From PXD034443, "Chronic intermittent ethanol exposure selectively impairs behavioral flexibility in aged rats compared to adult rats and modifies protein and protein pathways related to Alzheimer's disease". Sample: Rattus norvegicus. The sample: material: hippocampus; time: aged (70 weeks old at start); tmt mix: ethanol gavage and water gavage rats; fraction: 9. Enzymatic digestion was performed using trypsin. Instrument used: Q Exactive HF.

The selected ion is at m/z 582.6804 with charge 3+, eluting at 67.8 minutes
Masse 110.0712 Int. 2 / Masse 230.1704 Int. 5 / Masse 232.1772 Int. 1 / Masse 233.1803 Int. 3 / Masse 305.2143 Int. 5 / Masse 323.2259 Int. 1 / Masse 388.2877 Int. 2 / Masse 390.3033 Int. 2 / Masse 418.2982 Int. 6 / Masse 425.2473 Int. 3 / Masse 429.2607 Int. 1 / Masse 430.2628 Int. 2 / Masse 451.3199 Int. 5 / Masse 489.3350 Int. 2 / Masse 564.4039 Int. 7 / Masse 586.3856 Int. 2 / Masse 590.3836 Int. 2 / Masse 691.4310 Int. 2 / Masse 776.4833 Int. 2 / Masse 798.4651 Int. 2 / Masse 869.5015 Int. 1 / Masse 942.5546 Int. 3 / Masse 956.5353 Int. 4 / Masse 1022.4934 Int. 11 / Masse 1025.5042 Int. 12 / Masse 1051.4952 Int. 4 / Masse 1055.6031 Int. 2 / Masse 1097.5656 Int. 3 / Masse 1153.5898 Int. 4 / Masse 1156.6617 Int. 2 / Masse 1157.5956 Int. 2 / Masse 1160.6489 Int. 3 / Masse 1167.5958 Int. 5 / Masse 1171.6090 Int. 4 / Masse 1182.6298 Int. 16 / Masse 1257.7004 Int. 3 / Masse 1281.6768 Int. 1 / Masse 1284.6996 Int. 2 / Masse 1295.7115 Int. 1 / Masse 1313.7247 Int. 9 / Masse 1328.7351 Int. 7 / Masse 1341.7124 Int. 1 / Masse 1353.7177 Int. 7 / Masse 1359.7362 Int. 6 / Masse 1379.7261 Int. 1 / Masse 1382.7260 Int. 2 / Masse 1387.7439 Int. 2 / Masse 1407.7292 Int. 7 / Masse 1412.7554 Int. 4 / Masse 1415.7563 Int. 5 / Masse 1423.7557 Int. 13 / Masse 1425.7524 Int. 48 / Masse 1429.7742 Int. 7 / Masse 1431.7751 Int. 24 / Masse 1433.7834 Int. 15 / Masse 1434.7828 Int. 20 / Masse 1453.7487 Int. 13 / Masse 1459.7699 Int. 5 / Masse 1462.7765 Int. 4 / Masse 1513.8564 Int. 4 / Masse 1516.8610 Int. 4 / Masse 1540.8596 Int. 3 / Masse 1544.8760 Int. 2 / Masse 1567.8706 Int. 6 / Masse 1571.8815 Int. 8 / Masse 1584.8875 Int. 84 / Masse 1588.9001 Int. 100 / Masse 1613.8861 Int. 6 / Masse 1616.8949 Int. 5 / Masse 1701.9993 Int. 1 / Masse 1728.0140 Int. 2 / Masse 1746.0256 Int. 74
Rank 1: [TMTpro]-LARM[Oxidation]FQDIK[TMTpro]
Match probability: 0.90
Alternative assignments: nothing close
Modified residues: a TMTpro tag on the N-terminus, oxidation on M4 and a TMTpro tag on K9 | Formula: C66[13C]14H134N16[15N]4O20S | Calculated mass: 1745.0155 Da | Share of listed intensity explained: 20% | Backbone bonds with an ion: 5 of 8 | Organism: Rattus norvegicus | Precursor neutral mass: 1745.019 Da | Stretches of unproven order: M4-D7
Peak identities: 305.2143 tag ion, 323.2259 b3^2, 390.3033 a1, 418.2982 b1, 451.3199 y1, 489.3350 b2, 564.4039 y2, 1182.6298 b7, 1257.7004 y7, 1295.7115 b8, 1328.7351 y8, 1746.0256 precursor